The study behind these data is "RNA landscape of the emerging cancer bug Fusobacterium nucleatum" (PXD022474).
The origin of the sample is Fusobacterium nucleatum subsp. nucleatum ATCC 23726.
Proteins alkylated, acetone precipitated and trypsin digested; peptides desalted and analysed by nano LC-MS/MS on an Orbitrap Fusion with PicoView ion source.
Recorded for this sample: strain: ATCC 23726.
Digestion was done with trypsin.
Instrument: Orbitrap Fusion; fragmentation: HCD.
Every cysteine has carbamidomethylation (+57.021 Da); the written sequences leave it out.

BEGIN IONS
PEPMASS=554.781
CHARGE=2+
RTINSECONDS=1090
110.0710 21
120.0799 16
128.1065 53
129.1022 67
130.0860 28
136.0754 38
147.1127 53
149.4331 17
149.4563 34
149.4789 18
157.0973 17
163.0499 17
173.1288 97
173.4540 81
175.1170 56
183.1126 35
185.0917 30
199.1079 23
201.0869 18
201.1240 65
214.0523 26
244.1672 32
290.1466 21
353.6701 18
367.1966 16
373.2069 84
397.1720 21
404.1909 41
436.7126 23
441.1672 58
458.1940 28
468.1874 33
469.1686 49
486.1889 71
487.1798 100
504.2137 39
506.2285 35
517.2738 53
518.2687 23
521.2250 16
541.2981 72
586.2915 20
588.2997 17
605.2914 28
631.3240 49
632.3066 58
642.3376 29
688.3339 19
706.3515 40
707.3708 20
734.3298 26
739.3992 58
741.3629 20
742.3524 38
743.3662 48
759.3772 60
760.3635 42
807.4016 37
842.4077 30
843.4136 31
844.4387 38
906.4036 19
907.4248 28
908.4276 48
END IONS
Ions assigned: y1 at 147.1127, y2 at 244.1672, y4 at 506.2285, y5 at 605.2914, y6 at 706.3515, y6++ at 353.6701, y7 at 807.4016, y8 at 908.4276, b2 at 201.1240, y1-H2O at 129.1022, y1-NH3 at 130.0860, y5-CH4SO at 541.2981, y6-H2O at 688.3339, y8-CH4SO at 844.4387, b2-H2O at 183.1126, a2 at 173.1288
Putative IDs:
1. VTTTTVDM[Oxidation]PK - 99%
Modified residues: oxidation on M8; Chemical formula: C46H81N11O18S; Bonds covered: 7 of 9; Source protein: Peptidase, M23 family (HMPREF0397_1428, D5RDZ3); Location: 279-288; Residues the ladder does not order: V1-T2, D7-M8